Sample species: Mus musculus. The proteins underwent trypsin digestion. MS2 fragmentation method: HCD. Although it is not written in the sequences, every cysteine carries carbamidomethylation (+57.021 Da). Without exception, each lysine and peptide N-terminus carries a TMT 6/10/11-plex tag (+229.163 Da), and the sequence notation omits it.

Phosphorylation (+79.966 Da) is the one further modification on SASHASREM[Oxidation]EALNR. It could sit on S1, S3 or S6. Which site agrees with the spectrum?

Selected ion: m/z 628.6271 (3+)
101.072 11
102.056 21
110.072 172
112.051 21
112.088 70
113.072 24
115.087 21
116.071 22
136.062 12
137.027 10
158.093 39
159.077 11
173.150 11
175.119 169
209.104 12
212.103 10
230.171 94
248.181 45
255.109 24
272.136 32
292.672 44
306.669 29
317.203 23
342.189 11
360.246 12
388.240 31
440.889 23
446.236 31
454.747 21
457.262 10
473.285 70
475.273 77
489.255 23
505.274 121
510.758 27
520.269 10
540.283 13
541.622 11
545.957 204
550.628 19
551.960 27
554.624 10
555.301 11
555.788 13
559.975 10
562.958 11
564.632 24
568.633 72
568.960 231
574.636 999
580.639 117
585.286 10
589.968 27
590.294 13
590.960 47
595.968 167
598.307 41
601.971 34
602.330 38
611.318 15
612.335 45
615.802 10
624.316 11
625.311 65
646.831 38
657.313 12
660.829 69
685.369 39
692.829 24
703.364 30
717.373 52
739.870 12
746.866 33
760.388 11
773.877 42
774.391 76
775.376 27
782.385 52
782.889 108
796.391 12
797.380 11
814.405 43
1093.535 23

Take b4^2+ at 306.669, b3 at 475.273 and b4 at 612.335: this evidence fits S6 and not S3. A fit to b2 at 388.240, b3 at 475.273 and b4 at 612.335 is obtained with S6 and not with S1. The site of modification is S6; the peptide is SASHAS[Phospho]REM[Oxidation]EALNR.

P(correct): 99%
Assignments: 175.119 (y1 +R); 473.285 (y4 +ALN); 602.330 (y5 +E); 317.203 (b1 +S); 388.240 (b2 +A); 475.273 (b3 +S); 612.335 (b4 +H); 306.669 (b4^2+); 342.189 (b5^2+ +A); 158.093 (y1-NH3); 272.136 (y2-NH3); 685.369 (y6-CH4SO); 814.405 (y7-CH4SO); 457.262 (b3-H2O); 454.747 (b7-H3PO4^2+); 657.313 (b10-H3PO4^2+); 692.829 (b11-H3PO4^2+); 360.246 (a2); 595.968 (parent-H3PO4^3+); 102.056 (imm E); 110.072 (imm H); 112.088 (imm R-NH3); 230.171 (intact tag)